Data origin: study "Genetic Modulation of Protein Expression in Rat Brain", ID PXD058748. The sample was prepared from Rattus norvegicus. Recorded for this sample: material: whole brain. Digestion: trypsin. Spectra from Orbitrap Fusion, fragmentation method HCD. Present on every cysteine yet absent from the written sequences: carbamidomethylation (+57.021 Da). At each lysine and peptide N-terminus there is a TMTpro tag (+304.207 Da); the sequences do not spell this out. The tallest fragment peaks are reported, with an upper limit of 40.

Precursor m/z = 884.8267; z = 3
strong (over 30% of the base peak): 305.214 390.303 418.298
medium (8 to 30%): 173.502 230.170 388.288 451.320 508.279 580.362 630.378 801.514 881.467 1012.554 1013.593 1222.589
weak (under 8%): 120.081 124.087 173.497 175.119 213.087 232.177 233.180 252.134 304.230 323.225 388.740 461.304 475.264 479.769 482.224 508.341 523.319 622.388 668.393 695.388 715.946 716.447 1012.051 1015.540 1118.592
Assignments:
451.320 → y1+ +K
580.362 → y2+ +E
695.388 → y3+ +D
881.467 → y4+ +W
1222.589 → y7+ +PED
1012.051 → y12++
418.298 → b1+ +I
630.378 → b3+ +PD
715.946 → b8++
390.303 → a1+
213.087 → PD internal
482.224 → PDPTA internal
801.514 → PTAVK internal
305.214 → whole tag
716.447 → b8++ 13C
Leading candidate: IPDPTAVKPEDWDEK
Certainty: 0.99
Modifications: only the fixed ones
Error: -1.7 ppm
Explained intensity: 65%
Bond coverage: 7 of 14
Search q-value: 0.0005
Protein: Calmegin (Clgn, D3ZFS2)
Position in protein: 284-298